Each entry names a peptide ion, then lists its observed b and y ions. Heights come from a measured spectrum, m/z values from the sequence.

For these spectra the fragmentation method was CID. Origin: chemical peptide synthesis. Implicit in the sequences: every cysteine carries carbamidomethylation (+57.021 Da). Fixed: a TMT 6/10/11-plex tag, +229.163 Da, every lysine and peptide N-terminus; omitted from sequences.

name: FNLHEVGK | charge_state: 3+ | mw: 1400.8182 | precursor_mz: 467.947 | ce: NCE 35
266.686 (int. 200) <y3 2+>
371.216 (int. 3101) <b4 2+>
376.276 (int. 400) <y1>
377.239 (int. 100) <b1>
399.737 (int. 600) <y5 2+>
433.297 (int. 4299) <y2>
435.737 (int. 10000) <b5 2+>
456.279 (int. 200) <y6 2+>
485.271 (int. 1300) <b6 2+>
491.282 (int. 300) <b2>
513.782 (int. 500) <b7 2+>
532.366 (int. 4500) <y3>
604.366 (int. 3101) <b3>
661.408 (int. 2500) <y4>
741.424 (int. 600) <b4>

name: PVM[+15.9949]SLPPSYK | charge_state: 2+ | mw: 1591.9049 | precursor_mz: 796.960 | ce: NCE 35
376.276 (int. 1200) <y1>
426.291 (int. 1000) <b2>
539.339 (int. 500) <y2>
573.327 (int. 500) <b3>
626.371 (int. 600) <y3>
660.359 (int. 1000) <b4>
723.424 (int. 900) <y4>
773.443 (int. 4199) <b5>
820.477 (int. 10000) <y5>
870.496 (int. 300) <b6>
933.561 (int. 700) <y6>
1020.593 (int. 900) <y7>
1054.580 (int. 200) <b8>
1167.628 (int. 400) <y8>
1217.644 (int. 300) <b9>

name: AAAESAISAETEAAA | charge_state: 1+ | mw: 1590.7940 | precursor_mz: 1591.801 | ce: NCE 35
443.282 (int. 100) <b3>
572.324 (int. 1801) <b4>
659.356 (int. 2300) <b5>
730.393 (int. 4199) <b6>
843.477 (int. 6699) <b7>
930.509 (int. 3000) <b8>
1001.547 (int. 1400) <b9>
1130.589 (int. 6299) <b10>
1231.637 (int. 2800) <b11>
1360.679 (int. 6802) <b12>
1431.716 (int. 9800) <b13>
1502.754 (int. 10000) <b14>

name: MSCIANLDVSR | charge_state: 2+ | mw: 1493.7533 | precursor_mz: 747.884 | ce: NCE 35
262.151 (int. 100) <y2>
361.219 (int. 4399) <y3>
448.243 (int. 400) <b2>
476.246 (int. 400) <y4>
589.330 (int. 200) <y5>
608.273 (int. 1000) <b3>
703.373 (int. 600) <y6>
721.357 (int. 1400) <b4>
774.410 (int. 1100) <y7>
792.395 (int. 1400) <b5>
887.495 (int. 700) <y8>
906.438 (int. 1000) <b6>
1019.522 (int. 1100) <b7>
1047.525 (int. 900) <y9>
1134.557 (int. 10000) <y10>
1233.617 (int. 800) <b9>
1320.649 (int. 800) <b10>

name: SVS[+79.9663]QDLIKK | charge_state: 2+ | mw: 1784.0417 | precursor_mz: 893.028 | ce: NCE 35
317.202 (int. 500) <b1>
376.276 (int. 2800) <y1>
416.271 (int. 900) <b2>
480.355 (int. 1000) <y4 2+>
583.269 (int. 300) <b3>
601.897 (int. 400) <y6 2+>
685.396 (int. 1400) <y7 2+>
705.394 (int. 1600) <b8 2+>
711.328 (int. 400) <b4>
733.534 (int. 3501) <y2>
734.931 (int. 800) <y8 2+>
826.355 (int. 5498) <b5>
846.618 (int. 4800) <y3>
939.439 (int. 700) <b6>
959.702 (int. 10000) <y4>
1052.523 (int. 1300) <b7>
1074.729 (int. 1200) <y5>
1202.787 (int. 2900) <y6>
1369.786 (int. 500) <y7>
1409.781 (int. 1500) <b8>

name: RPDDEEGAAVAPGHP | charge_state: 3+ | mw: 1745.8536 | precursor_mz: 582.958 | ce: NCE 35
299.679 (int. 722) <b3 2+>
310.151 (int. 206) <y3>
357.193 (int. 722) <b4 2+>
407.204 (int. 722) <y4>
421.714 (int. 206) <b5 2+>
478.241 (int. 206) <y5>
486.235 (int. 618) <b6 2+>
514.746 (int. 206) <b7 2+>
550.265 (int. 515) <b8 2+>
585.783 (int. 412) <b9 2+>
598.351 (int. 103) <b3>
635.317 (int. 3505) <b10 2+>
648.346 (int. 103) <y7>
670.836 (int. 10000) <b11 2+>
713.378 (int. 103) <b4>
719.383 (int. 206) <y8>
747.873 (int. 5773) <b13 2+>
776.405 (int. 103) <y9>
816.402 (int. 1546) <b14 2+>
1034.490 (int. 103) <y11>

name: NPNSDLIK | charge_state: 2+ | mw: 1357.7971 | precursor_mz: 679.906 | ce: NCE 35
344.213 (int. 5698) <b1>
359.239 (int. 200) <y4 2+>
376.276 (int. 3899) <y1>
402.755 (int. 100) <y5 2+>
441.266 (int. 400) <b2>
489.360 (int. 1801) <y2>
508.303 (int. 400) <y7 2+>
555.309 (int. 600) <b3>
602.444 (int. 8901) <y3>
642.341 (int. 700) <b4>
717.471 (int. 800) <y4>
757.368 (int. 7998) <b5>
804.503 (int. 1000) <y5>
870.452 (int. 1600) <b6>
918.546 (int. 500) <y6>
983.536 (int. 2500) <b7>
1015.599 (int. 10000) <y7>

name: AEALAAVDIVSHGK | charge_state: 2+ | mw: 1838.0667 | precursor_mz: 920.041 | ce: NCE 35
301.207 (int. 700) <b1>
376.276 (int. 4299) <y1>
430.250 (int. 2300) <b2>
433.297 (int. 2400) <y2>
492.787 (int. 200) <y7 2+>
501.287 (int. 1899) <b3>
570.356 (int. 1700) <y3>
577.840 (int. 600) <y9 2+>
613.359 (int. 400) <y10 2+>
614.371 (int. 2900) <b4>
657.388 (int. 4199) <y4>
669.901 (int. 200) <y11 2+>
685.408 (int. 4199) <b5>
705.419 (int. 200) <y12 2+>
732.406 (int. 900) <b13 2+>
756.457 (int. 7002) <y5>
769.941 (int. 600) <y13 2+>
855.514 (int. 10000) <b7>
869.541 (int. 6699) <y6>
970.541 (int. 5200) <b8>
984.568 (int. 3101) <y7>
1083.636 (int. 3799) <y8>
1154.673 (int. 5000) <y9>
1182.693 (int. 1600) <b10>
1225.710 (int. 3201) <y10>
1269.725 (int. 1100) <b11>
1338.794 (int. 900) <y11>
1406.784 (int. 400) <b12>
1409.831 (int. 1200) <y12>
1463.806 (int. 1600) <b13>
1538.874 (int. 800) <y13>

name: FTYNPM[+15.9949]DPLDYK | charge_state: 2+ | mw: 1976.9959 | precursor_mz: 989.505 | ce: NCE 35
376.276 (int. 400) <y1>
377.239 (int. 400) <b1>
478.286 (int. 500) <b2>
539.339 (int. 4900) <y2>
641.350 (int. 800) <b3>
654.366 (int. 500) <y3>
755.393 (int. 3301) <b4>
852.445 (int. 200) <b5>
864.503 (int. 10000) <y5>
979.530 (int. 200) <y6>
1114.508 (int. 5801) <b7>
1126.565 (int. 100) <y7>
1223.618 (int. 2000) <y8>
1324.645 (int. 200) <b9>
1337.661 (int. 700) <y9>
1439.671 (int. 2700) <b10>
1500.724 (int. 200) <y10>
1601.772 (int. 300) <y11>
1602.735 (int. 500) <b11>

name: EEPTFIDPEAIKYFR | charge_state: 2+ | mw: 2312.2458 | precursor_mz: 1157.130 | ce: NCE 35
359.213 (int. 200) <b1>
488.255 (int. 1000) <b2>
626.866 (int. 500) <y8 2+>
686.356 (int. 200) <b4>
833.424 (int. 600) <b5>
842.509 (int. 200) <y4>
913.506 (int. 600) <y13 2+>
946.508 (int. 600) <b6>
955.593 (int. 200) <y5>
978.027 (int. 300) <y14 2+>
996.540 (int. 200) <b13 2+>
1026.630 (int. 900) <y6>
1061.535 (int. 8599) <b7>
1070.074 (int. 400) <b14 2+>
1252.725 (int. 10000) <y8>
1287.631 (int. 300) <b9>
1358.668 (int. 100) <b10>
1367.752 (int. 700) <y9>
1471.752 (int. 100) <b11>
1480.836 (int. 300) <y10>
1627.905 (int. 100) <y11>
1826.005 (int. 1000) <y13>
1829.010 (int. 100) <b12>
1955.048 (int. 200) <y14>

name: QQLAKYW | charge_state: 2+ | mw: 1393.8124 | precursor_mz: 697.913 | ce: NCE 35
358.229 (int. 2900) <b1>
368.160 (int. 200) <y2>
486.287 (int. 3000) <b2>
514.337 (int. 9302) <b5 2+>
519.303 (int. 100) <y6 2+>
595.869 (int. 10000) <b6 2+>
599.371 (int. 2800) <b3>
670.409 (int. 3201) <b4>
725.418 (int. 2200) <y3>
796.456 (int. 3701) <y4>
909.540 (int. 2900) <y5>
1027.666 (int. 300) <b5>
1037.598 (int. 3301) <y6>
1190.730 (int. 100) <b6>

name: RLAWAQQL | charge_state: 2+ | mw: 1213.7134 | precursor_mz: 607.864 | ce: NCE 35
260.160 (int. 400) <y2>
378.740 (int. 600) <b4 2+>
386.271 (int. 800) <b1>
388.219 (int. 200) <y3>
414.258 (int. 900) <b5 2+>
459.256 (int. 200) <y4>
478.287 (int. 5200) <b6 2+>
499.355 (int. 500) <b2>
542.317 (int. 10000) <b7 2+>
570.393 (int. 1400) <b3>
645.336 (int. 200) <y5>
756.472 (int. 1500) <b4>
827.509 (int. 1801) <b5>
829.457 (int. 200) <y7>
955.568 (int. 3501) <b6>
1083.626 (int. 200) <b7>